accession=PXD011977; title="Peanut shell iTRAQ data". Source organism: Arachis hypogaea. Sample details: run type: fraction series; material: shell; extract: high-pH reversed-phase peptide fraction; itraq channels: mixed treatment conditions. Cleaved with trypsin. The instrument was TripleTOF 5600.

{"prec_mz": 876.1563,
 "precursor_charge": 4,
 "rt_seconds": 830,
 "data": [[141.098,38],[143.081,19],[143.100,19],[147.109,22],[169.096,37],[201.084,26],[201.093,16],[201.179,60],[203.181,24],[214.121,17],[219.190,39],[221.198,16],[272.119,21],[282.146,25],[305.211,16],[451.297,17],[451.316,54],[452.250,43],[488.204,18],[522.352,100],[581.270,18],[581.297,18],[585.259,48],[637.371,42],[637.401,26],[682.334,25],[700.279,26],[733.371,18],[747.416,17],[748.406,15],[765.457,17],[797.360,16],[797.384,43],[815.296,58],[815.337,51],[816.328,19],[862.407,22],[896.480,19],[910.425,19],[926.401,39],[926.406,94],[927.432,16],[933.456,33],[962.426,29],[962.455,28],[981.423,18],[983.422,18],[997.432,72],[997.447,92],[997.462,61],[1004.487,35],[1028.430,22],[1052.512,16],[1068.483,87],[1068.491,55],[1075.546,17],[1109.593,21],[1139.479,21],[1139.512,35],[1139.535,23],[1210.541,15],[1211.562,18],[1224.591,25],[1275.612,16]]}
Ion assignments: 451.316 -> y1 +K(itraq8), 522.352 -> y2 +A, 637.371 -> y3 +D, 896.480 -> y5 +MQ, 1109.593 -> y7 +VN, 962.455 -> y15²⁺, 452.250 -> b1 +(itraq8)-M(ox), 581.297 -> b2 +E, 682.334 -> b3 +T, 797.360 -> b4 +D, 926.406 -> b5 +E, 997.447 -> b6 +A, 1068.483 -> b7 +A, 1139.512 -> b8 +A, 1210.541 -> b9 +A, 747.416 -> y4-H2O, 748.406 -> y4-NH3, 733.371 -> b4-CH4SO, 862.407 -> b5-CH4SO, 1004.487 -> b7-CH4SO, 282.146 -> int. PPS, 305.211 -> intact tag
Plausible peptides:
  (itraq8)-M(ox)ETDEAAAAEAPAPPSSTDN(deam)DVNMQDAK(itraq8) (prob. 0.45)
  (itraq8)-M(ox)ETDEAAAAEAPAPPSSTDNDVNMQDAK(itraq8) isolated at M+1 (prob. 0.35)
  (itraq8)-M(ox)ETDEAAAAEAPAPPSSTDNDVN(deam)MQDAK(itraq8) (prob. 0.05)
Observed mass: 3500.596 Da